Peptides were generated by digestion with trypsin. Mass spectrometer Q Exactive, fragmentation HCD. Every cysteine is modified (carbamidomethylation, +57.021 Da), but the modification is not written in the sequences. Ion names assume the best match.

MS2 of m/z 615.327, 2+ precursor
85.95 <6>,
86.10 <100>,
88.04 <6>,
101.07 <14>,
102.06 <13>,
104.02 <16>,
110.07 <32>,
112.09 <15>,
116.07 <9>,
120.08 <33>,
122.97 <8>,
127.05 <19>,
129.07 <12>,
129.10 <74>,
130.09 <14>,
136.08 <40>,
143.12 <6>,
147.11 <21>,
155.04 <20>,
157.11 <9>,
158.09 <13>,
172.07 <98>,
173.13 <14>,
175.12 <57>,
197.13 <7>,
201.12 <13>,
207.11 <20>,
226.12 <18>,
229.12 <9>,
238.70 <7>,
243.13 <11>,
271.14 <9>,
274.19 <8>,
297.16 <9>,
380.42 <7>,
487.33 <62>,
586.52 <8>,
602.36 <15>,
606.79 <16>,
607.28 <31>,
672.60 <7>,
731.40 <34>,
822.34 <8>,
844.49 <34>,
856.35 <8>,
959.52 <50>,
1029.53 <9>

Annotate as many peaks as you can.
147.11 = y1 +K; 487.33 = y4 +LRA; 602.36 = y5 +D; 731.40 = y6 +E; 844.49 = y7 +I; 959.52 = y8 +D; 172.07 = b2 +GN; 271.14 = b3 +V; 129.10 = y1-H2O; 130.09 = y1-NH3; 201.12 = y2-NH3; 155.04 = b2-NH3; 229.12 = internal-DI; 243.13 = internal-IE; 86.10 = Imm-L/I; 88.04 = Imm-D; 102.06 = Imm-E; 112.09 = Imm-R-NH3

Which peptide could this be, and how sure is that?
  GNVDIEDLRAK, almost certain

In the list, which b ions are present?
b2 and b3.

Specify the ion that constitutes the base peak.
Ion Imm-L/I is the peak at m/z 86.10: the immonium ion of leucine or isoleucine.